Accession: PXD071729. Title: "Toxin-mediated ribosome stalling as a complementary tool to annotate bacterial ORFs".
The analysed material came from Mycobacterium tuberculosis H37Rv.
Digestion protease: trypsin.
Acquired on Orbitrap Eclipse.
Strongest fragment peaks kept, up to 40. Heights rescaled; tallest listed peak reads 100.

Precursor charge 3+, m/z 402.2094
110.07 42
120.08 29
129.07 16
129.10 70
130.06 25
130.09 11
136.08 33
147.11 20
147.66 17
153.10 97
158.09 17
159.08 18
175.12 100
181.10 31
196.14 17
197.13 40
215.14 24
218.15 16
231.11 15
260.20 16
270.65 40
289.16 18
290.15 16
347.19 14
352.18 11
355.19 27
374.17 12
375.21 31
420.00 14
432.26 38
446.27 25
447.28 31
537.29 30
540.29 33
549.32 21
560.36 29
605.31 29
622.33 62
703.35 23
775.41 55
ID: QIM(+15.99)LYHLDR 0.99
Elemental formula: C53H85N15O15S; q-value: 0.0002; From protein: Protein translocase subunit SecA 2 (secA2, P9WGP3); Position in protein: 699-707; Measured neutral mass: 1203.606 Da
Explained peaks: imm(H) = 110.07, imm(Y) = 136.08, y1-NH3+ = 158.09, y1+ = 175.12, y4++ = 270.65, y2+ = 290.15, y5++ = 352.18, y4+ = 540.29, y5+ = 703.35